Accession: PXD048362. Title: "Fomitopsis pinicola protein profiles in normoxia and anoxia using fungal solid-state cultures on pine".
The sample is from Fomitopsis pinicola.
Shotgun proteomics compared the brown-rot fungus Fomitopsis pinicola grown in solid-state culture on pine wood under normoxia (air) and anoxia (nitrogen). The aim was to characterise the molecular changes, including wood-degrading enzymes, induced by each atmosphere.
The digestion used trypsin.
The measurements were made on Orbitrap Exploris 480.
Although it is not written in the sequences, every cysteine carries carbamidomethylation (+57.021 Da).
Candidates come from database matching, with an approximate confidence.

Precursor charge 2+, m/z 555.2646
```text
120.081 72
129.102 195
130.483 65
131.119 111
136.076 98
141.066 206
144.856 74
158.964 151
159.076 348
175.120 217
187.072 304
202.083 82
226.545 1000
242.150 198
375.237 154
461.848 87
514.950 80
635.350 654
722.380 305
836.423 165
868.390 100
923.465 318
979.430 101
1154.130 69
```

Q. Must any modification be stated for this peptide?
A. The answer is no.

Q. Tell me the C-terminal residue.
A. Arginine (R)

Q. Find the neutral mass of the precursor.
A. Evaluating 2 × (m/z − 1.00728) gives 1108.515 Da.

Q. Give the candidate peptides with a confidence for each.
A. GESNSPYSIR
Reliability: 99%

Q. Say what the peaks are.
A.
175.120	y1
375.237	y3
635.350	y5
722.380	y6
836.423	y7
923.465	y8
187.072	b2
159.076	a2
202.083	SN internal
136.076	imm Y

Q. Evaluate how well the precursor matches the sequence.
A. Expected m/z 555.2647; deviation -0.2 ppm.

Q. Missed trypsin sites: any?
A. No, none.

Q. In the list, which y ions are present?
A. y1, y3, y5, y6, y7 and y8.